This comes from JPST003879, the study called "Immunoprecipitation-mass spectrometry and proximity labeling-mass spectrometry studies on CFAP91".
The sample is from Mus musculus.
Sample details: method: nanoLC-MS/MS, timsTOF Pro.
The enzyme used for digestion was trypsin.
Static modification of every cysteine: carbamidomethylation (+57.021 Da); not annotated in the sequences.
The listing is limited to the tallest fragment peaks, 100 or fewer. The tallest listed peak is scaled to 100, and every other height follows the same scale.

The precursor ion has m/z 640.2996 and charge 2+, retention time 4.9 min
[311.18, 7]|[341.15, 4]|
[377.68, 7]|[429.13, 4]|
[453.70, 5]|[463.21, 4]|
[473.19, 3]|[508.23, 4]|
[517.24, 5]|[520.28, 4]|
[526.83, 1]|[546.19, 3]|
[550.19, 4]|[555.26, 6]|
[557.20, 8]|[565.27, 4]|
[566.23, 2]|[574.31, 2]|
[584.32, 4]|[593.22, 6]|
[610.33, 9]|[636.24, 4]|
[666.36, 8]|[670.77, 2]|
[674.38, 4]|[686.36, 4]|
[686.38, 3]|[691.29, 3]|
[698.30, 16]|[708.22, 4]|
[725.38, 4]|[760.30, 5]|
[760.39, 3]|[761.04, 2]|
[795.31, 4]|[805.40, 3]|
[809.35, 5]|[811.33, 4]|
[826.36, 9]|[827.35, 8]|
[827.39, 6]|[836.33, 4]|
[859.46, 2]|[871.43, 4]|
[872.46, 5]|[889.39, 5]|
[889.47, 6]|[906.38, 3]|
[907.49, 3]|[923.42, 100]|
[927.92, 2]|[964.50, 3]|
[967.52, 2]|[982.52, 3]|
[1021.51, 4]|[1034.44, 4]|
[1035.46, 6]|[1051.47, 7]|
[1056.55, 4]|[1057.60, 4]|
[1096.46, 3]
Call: EVQPQDDSFSK, probability 90%
Theoretical neutral mass: 1278.5728 Da
Backbone bonds with an ion: 4 of 10
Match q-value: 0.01
Protein match: Predicted gene, 50092 (Gm50092, A0A3Q4EGK1)
Protein positions: 544-554
Protein's organism: Mus musculus
Neutral mass: 1278.585 Da
Peak identities: 698.30 [y6+] | 826.36 [y7+] | 923.42 [y8+] | 1051.47 [y9+] | 906.38 [y8-NH3+] | 453.70 [y8-NH3++] | 1034.44 [y9-NH3+] | 517.24 [y9-H2O++] | 565.27 [b5-NH3+] | 795.31 [b7-NH3+]